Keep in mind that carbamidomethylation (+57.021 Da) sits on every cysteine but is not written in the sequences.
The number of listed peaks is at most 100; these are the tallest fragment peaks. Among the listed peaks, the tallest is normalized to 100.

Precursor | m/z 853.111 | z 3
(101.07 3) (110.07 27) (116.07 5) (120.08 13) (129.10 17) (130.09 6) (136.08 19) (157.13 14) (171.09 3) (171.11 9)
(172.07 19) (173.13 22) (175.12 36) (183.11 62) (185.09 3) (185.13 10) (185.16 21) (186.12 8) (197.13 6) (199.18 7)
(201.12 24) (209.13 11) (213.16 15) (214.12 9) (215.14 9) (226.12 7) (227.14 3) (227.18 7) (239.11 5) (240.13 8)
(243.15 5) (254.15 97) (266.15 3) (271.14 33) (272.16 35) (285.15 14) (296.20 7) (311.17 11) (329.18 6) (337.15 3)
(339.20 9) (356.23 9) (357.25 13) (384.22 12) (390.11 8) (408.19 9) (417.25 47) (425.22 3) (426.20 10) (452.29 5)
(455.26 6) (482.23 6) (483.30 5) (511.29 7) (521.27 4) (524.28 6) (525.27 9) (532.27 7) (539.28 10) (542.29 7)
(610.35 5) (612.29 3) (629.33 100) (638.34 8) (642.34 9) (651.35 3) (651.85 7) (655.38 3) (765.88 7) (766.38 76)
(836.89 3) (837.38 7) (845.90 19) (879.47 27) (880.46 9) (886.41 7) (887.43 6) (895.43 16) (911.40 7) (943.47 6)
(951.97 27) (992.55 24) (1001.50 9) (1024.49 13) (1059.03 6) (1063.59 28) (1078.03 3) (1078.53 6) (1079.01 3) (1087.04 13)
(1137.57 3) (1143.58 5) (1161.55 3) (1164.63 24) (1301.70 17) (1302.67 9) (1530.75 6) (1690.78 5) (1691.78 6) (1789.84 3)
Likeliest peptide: LSALGNVIVCNDHTALIHPDLER [99%]
Formula: C110H181N33O35S; Intensity explained: 77%; Residues whose order the peaks leave open: L1-S2, G5-N6, N11-D12, L21-E22
Annotated peaks:
629.33  y5
254.15  b3-H2O
766.38  y6
183.11  b2-H2O
417.25  y3
175.12  y1
272.16  b3
271.14  internal-GNV
1063.59  y9
110.07  imm. H
951.97  y16^2+
879.47  y7
992.55  y8
1164.63  y10
201.12  b2
173.13  a2
185.16  internal-VI-CO
172.07  internal-GN
845.90  y14^2+
1301.70  y11
895.43  y15^2+
213.16  internal-VI
285.15  internal-LGN
157.13  internal-AL-CO
1087.04  y19^2+
384.22  internal-LGNV
209.13  y3^2+
185.13  internal-AL
539.28  b6-NH3
214.12  internal-NV
171.11  internal-LG
642.34  y11-H2O^2+
1001.50  y17^2+
186.12  internal-NV-CO
638.34  b7-NH3
390.11  internal-CND
837.38  y14-NH3^2+
199.18  internal-LI-CO
765.88  y13^2+
227.18  internal-LI
532.27  y4
329.18  internal-SALG
943.47  y16-NH3^2+
1691.78  y14 M+1
1530.75  y13
1078.53  y19-NH3^2+
1690.78  y14
239.11  internal-HT
1143.58  y20^2+
612.29  y5-NH3
836.89  y14-H2O^2+
655.38  b7
1078.03  y19-H2O^2+
1789.84  y15
651.35  y11^2+

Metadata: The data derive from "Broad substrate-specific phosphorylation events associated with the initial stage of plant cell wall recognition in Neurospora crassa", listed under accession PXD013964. Sample species: Neurospora crassa. Proteolysis was carried out with trypsin. Instrument used: Q Exactive.